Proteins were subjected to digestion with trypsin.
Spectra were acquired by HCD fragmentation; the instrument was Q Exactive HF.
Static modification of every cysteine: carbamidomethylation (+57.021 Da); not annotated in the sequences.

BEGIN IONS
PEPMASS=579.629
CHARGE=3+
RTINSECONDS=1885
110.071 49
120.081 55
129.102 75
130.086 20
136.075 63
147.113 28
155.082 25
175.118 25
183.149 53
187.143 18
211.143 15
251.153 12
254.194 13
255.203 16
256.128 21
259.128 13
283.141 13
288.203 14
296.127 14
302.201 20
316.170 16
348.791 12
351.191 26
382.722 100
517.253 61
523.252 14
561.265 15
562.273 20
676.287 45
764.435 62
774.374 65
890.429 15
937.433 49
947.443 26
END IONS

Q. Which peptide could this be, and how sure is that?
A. HLEHIAVYGEGNELR - near certain, 99%

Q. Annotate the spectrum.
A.
- 774.374: y7
- 136.075: Y immonium
- 517.253: b4
- 110.071: H immonium
- 937.433: y8
- 351.191: b6 2+
- 175.118: y1
- 288.203: y2
- 259.128: b4 2+
- 251.153: b2

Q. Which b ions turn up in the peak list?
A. b2, b4 and b6.

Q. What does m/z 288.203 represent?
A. That peak, m/z 288.203, is y2: the last 2 residues (LR), charge 1+.

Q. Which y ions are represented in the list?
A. y1, y2, y7 and y8.